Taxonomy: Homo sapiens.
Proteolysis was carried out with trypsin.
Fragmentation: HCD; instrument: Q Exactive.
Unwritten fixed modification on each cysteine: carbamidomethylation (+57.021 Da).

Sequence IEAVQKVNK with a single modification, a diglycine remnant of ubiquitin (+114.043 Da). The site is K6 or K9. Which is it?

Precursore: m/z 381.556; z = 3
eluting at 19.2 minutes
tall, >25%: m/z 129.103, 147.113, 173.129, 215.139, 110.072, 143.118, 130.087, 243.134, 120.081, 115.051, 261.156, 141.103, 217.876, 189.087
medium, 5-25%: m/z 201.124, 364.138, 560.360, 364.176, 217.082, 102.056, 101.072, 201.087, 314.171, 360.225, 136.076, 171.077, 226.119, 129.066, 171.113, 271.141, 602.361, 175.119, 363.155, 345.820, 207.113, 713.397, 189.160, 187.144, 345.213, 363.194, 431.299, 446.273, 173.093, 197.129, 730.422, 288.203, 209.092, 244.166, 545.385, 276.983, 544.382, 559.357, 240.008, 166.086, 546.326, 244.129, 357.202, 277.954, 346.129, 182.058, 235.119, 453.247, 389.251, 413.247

Supporting ion data: y1 at 147.113 and y3 at 360.225. Fit: K6, not K9. Result: site K6, IEAVQK(gg)VNK.

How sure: 0.99
Assigned peaks: 147.11 [y1], 261.16 [y2], 360.23 [y3], 602.36 [y4], 730.42 [y5], 243.13 [b2], 314.17 [b3], 129.10 [y1-H2O], 130.09 [y1-NH3], 244.13 [y2-NH3], 713.40 [y5-NH3], 357.20 [y5-NH3^2], 215.14 [a2], 101.07 [imm Q], 102.06 [imm E]